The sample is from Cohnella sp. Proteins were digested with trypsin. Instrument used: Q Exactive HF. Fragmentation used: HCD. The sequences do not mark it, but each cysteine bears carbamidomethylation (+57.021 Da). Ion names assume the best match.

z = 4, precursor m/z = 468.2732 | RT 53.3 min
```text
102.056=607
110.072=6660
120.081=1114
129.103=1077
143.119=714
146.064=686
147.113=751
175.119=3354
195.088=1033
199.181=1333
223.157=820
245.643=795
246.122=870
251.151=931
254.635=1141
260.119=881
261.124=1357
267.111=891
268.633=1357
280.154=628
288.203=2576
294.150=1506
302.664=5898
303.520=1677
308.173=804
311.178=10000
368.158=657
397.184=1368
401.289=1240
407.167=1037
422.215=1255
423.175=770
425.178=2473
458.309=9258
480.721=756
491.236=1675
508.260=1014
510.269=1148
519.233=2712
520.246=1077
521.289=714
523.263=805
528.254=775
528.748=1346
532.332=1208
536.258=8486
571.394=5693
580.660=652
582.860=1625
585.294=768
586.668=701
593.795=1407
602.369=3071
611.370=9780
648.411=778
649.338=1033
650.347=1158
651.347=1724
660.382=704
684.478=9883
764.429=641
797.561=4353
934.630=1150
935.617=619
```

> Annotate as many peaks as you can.
y1 +R = 175.119; y2 +I = 288.203; y3 +L = 401.289; y4 +G = 458.309; y5 +L = 571.394; y6 +L = 684.478; y7 +I = 797.561; y9++ +EH = 532.332; y10++ +T = 582.860; y11++ +G = 611.370; b3 +LGH = 308.173; b4 +N = 422.215; b5 +N = 536.258; b5++ = 268.633; b6 +I = 649.338; b12++ = 650.347; y11-H2O++ = 602.369; b5-NH3 = 519.233; b5-NH3++ = 260.119; b10-H2O++ = 528.254; b10-NH3++ = 528.748; b11-NH3++ = 585.294; a2 = 143.119; a5 = 508.260; int. GH = 195.088; int. HI-CO = 223.157; int. HI = 251.151; int. EH = 267.111; int. TEH = 368.158; int. GHNN = 423.175; int. GTEH = 425.178; immonium E = 102.056; immonium H = 110.072

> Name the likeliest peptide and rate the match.
LGHNNIGTEHILLGLIR, probability 0.99

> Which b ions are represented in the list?
b3, b4, b5, b6 and b12.

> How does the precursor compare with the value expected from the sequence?
Calculated m/z 468.2719 implies an error of +2.8 ppm.

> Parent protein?
ATP-dependent Clp protease ATP-binding subunit ClpC (DFP98_15814, A0A3D9HT39, Cohnella phaseoli), residues 24 to 40; the same sequence is also encoded elsewhere (other genes: 1).